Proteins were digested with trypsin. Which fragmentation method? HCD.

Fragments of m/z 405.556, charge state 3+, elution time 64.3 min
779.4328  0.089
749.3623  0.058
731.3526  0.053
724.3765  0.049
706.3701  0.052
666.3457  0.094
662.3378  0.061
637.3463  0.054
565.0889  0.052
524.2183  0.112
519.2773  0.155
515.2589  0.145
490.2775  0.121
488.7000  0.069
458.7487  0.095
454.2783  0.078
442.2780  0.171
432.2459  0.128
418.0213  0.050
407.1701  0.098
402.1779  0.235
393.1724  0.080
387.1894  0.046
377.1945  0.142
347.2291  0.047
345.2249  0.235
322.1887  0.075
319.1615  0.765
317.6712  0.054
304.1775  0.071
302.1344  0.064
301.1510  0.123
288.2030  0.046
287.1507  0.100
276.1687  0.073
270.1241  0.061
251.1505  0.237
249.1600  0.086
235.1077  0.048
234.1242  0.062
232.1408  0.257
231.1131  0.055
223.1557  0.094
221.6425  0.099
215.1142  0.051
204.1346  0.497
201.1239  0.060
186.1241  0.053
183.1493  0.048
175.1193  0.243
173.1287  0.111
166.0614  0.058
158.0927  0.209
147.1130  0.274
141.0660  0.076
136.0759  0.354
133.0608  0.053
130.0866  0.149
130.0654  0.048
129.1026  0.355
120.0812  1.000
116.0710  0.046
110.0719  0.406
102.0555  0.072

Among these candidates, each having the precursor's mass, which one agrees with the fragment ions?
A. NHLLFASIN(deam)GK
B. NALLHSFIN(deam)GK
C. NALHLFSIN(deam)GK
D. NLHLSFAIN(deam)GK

The peptide is NALHLFSIN(deam)GK (C).

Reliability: 0.99
What each peak is:
- imm. H, 110.0719
- imm. F, 120.0812
- y1-H2O, 129.1026
- y1-NH3, 130.0866
- y1, 147.1130
- a2, 158.0927
- internal SI-CO, 173.1287
- y2-H2O, 186.1241
- internal SI, 201.1239
- y2, 204.1346
- internal LH-CO, 223.1557
- internal FS, 235.1077
- internal LH, 251.1505
- y3-H2O, 301.1510
- y3-NH3, 302.1344
- y3, 319.1615
- internal ALH, 322.1887
- y4, 432.2459
- y8++, 458.7487
- y5, 519.2773
- y6, 666.3457
- y7, 779.4328